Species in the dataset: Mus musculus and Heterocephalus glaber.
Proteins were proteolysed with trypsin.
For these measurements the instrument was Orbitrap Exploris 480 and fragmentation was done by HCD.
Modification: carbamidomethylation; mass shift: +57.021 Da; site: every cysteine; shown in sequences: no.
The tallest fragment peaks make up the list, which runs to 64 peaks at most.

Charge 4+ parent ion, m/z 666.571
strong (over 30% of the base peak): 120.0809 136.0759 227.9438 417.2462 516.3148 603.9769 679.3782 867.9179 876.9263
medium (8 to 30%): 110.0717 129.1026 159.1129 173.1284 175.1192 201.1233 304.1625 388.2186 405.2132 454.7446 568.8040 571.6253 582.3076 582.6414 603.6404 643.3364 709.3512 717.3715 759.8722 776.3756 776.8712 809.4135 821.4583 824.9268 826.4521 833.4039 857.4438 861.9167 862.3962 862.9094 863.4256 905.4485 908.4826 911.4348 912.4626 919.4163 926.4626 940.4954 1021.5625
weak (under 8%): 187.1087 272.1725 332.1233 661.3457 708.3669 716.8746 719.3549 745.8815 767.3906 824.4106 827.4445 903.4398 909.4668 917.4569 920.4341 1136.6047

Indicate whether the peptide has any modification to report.
Modifications to report: none.

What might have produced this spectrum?
TVKVDEHVIDQGDDGDNFYVIER
Estimated confidence: 0.99

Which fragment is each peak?
110.07: imm(H), 120.08: imm(F), 136.08: imm(Y), 173.13: a2, 175.12: y1, 201.12: b2, 304.16: y2, 405.21: b7++, 417.25: y3, 454.74: b8++, 516.31: y4, 568.80: b10++, 661.35: b12++, 679.38: y5, 776.38: b14++, 776.87: b14++ 13C, 809.41: b7, 826.45: y6, 862.40: b16++, 908.48: b8, 919.42: b17++, 940.50: y7, 1021.56: b9, 1136.60: b10

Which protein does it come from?
cAMP-dependent protein kinase type II-alpha regulatory subunit (PRKAR2A, A0A0P6K1M7, Heterocephalus glaber), residues 155 to 177.

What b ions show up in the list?
b2, b7, b8, b9, b10, b12, b14, b16 and b17.

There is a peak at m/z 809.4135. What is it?
m/z 809.4135 is labelled b7, which refers to the first 7 residues (TVKVDEH), charge 1+.

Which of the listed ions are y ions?
y1, y2, y3, y4, y5, y6 and y7.